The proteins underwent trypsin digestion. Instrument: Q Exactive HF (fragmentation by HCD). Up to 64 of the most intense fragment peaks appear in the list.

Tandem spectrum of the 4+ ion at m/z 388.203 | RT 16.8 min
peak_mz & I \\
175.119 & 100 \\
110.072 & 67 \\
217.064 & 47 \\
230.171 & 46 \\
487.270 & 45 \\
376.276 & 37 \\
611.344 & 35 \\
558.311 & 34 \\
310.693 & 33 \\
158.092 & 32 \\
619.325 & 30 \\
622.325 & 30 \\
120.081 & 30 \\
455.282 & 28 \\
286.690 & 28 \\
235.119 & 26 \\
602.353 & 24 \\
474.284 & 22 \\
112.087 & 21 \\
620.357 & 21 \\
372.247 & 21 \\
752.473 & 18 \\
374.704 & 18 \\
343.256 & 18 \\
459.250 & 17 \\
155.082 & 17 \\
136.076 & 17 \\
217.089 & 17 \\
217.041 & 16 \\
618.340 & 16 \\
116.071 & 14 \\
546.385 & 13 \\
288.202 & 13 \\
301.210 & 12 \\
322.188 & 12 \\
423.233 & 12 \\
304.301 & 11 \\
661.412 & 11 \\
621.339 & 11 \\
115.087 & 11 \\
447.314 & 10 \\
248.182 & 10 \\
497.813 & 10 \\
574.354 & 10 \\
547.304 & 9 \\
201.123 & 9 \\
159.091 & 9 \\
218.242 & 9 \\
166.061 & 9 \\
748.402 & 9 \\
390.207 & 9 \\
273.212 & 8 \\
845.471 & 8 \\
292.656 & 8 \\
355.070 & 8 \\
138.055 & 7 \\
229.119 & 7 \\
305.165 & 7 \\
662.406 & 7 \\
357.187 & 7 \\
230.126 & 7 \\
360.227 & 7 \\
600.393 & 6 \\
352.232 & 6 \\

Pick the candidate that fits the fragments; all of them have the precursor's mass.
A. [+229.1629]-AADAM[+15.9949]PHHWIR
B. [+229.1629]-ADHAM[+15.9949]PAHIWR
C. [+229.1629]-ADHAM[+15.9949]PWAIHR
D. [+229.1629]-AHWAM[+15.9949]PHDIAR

A. The b and y ion matches total 11 for A, 4 for B, 2 for C and 2 for D.

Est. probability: 0.99
Ion assignments: 110.07 is Imm-H; 112.09 is Imm-R-NH3; 158.09 is y1-NH3; 159.09 is Imm-W; 175.12 is y1; 230.17 is whole tag; 273.21 is a1; 288.20 is y2; 301.21 is b1; 372.25 is b2; 374.70 is y5^2+; 423.23 is y6^2+; 474.28 is y3; 487.27 is b3; 558.31 is b4; 611.34 is y4; 748.40 is y5